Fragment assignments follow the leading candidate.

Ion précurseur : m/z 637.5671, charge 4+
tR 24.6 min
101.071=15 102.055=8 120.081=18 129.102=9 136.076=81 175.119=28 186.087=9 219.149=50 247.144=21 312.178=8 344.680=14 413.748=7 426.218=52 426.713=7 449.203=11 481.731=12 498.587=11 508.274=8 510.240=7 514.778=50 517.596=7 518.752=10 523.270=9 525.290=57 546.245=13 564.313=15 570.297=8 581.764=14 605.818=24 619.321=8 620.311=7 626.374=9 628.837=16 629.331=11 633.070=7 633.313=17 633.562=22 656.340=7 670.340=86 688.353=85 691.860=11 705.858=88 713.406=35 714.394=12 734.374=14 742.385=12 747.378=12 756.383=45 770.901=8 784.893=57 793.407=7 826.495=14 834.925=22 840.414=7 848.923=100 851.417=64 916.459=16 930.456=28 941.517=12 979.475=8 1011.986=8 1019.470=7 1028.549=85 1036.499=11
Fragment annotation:
| m/z | ion |
|---|---|
| 175.119 | y1 +R |
| 312.178 | y2 +H |
| 426.218 | y3 +N |
| 525.290 | y4 +V |
| 688.353 | y5 +Y |
| 344.680 | y5(2+) |
| 851.417 | y6 +Y |
| 979.475 | y7 +Q |
| 1036.499 | y8 +G |
| 518.752 | y8(2+) |
| 570.297 | b10(2+) |
| 605.818 | b11(2+) +A |
| 670.340 | b12(2+) +E |
| 705.858 | b13(2+) +A |
| 756.383 | b14(2+) +T |
| 784.893 | b15(2+) +G |
| 848.923 | b16(2+) +Q |
| 930.456 | b17(2+) +Y |
| 1011.986 | b18(2+) +Y |
| 481.731 | y7-17(2+) |
| 1019.470 | y8-17 |
| 510.240 | y8-17(2+) |
| 747.378 | b14-18(2+) |
| 840.414 | b16-17(2+) |
| 633.070 | parent-18(4+) |
| 633.313 | parent-17(4+) |
| 186.087 | int GQ |
| 101.071 | Imm-Q |
| 102.055 | Imm-E |
| 136.076 | Imm-Y |
| 633.562 | parent-17(4+) M+1 |
Peptide candidates:
1) RQAQEAVREAAEATGQYYVNHR 99%
Mods: none | Elemental formula: C107H167N37O36 | Calculated mass: 2546.2374 Da | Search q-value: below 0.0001 | Protein: Small ribosomal subunit protein uS2 (rpsB, B2UPX6) | Observed mass: 2546.239 Da

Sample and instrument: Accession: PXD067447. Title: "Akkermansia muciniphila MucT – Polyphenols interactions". Organism of origin: Akkermansia muciniphila ATCC BAA-835. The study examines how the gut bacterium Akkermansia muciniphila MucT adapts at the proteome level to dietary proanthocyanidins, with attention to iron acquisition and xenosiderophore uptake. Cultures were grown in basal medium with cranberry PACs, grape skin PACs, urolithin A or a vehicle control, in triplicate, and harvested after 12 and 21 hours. The sample: strain: MucT (ATCC BAA-835); material: cells; medium: basal medium; treatment: vehicle control; time: 21 h. Proteolytic enzyme: trypsin. The instrument was Orbitrap Exploris 480, and the fragmentation method was HCD.